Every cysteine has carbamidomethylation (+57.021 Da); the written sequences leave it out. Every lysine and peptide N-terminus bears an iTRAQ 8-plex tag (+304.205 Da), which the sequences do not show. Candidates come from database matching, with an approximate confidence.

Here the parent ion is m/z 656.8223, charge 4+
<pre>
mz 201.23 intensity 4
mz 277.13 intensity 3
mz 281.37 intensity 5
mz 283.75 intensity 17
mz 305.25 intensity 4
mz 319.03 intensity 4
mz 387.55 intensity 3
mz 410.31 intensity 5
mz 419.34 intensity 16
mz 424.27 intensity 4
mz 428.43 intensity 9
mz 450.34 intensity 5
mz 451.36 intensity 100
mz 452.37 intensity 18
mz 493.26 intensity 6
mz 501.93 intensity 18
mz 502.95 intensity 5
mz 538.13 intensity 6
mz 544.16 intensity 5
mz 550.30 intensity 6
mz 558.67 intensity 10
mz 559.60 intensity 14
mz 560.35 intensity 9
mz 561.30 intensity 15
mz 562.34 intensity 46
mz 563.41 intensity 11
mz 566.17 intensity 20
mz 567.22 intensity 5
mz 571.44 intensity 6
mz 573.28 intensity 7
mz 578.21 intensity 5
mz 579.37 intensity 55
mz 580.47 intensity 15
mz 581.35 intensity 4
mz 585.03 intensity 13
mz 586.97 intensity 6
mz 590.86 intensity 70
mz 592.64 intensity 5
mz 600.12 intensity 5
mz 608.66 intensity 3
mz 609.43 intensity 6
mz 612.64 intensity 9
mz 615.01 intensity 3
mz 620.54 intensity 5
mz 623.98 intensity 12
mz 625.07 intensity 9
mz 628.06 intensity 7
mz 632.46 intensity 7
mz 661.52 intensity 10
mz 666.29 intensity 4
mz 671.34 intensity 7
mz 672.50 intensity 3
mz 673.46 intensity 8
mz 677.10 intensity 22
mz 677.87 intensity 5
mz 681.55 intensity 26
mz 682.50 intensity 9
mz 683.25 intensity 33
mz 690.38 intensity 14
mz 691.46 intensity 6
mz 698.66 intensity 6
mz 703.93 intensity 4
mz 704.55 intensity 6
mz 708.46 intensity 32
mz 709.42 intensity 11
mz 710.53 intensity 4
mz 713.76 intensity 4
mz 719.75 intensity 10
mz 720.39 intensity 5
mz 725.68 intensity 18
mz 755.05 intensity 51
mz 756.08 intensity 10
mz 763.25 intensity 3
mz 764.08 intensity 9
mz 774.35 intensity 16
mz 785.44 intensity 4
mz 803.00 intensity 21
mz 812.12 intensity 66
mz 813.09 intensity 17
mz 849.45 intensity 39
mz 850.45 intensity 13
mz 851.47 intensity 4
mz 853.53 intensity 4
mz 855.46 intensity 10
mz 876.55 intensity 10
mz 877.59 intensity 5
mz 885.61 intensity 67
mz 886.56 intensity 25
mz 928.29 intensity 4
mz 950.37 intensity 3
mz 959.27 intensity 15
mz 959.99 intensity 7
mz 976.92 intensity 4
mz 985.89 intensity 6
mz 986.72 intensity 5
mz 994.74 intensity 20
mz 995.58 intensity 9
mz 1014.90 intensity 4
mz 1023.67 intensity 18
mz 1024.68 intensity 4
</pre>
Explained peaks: [(451.36, "y1"), (812.12, "b11^2"), (579.37, "y2"), (755.05, "b10^2"), (562.34, "y2-17"), (849.45, "b5"), (708.46, "y3"), (681.55, "b9^2"), (803.00, "b11-18^2"), (994.74, "y13^2"), (501.93, "y5^2"), (1023.67, "b14^2"), (452.37, "y1+i"), (419.34, "b1"), (959.27, "b13^2"), (580.47, "y2+i"), (850.45, "b5+i"), (623.98, "b8^2"), (563.41, "y2-17+i"), (709.42, "y3+i"), (609.43, "a3")]
First choice: NM[Oxidation]APDLRQDFNMM[Dioxidation]EQK - 0.70; else NM[Oxidation]APDLRQDFNM[Dioxidation]MEQK - 0.15
Positional isomers that this scan does not fully resolve.
Protein: Alpha-adducin (Add1, Q63028); Neutral mass: 2623.260 Da

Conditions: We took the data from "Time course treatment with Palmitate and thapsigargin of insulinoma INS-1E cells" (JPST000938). The material is from Rattus rattus. The sample: material: INS-1E insulinoma cells; strain: INS-1E. For digestion, trypsin was used. Spectra were acquired by CID fragmentation; the instrument was LTQ Orbitrap Velos. MS2 resolution: low (0.5 m/z tolerance).